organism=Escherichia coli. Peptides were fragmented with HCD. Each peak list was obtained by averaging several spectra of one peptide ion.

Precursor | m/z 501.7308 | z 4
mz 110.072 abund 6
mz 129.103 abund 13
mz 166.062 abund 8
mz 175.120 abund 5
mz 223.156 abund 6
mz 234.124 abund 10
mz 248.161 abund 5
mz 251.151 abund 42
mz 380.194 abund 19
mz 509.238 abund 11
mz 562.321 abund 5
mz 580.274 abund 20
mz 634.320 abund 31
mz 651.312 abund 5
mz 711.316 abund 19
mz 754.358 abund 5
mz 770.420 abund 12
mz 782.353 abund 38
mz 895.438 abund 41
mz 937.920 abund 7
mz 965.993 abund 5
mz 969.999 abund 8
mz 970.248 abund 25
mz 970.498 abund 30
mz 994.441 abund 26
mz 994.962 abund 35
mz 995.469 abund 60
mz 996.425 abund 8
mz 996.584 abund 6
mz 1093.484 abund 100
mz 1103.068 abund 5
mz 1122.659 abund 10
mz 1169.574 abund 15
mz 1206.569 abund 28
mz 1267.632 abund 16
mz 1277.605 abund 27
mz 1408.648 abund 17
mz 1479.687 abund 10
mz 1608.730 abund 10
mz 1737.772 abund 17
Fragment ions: y1 +R = 175.120, y5 = 651.312, y8 +SEE = 996.425, y9 +P = 1093.484, y10 +L = 1206.569, y11 +A = 1277.605, b2 +LH = 251.151, b3 +E = 380.194, b4 +E = 509.238, b5 +A = 580.274, a2 = 223.156, imm(H) = 110.072
Sequence: LHEEAM[+15.9949]ALPSEEEFAER (55%); or LHEEAMALP[+15.9949]SEEEFAER (40%)
Taxon: Escherichia coli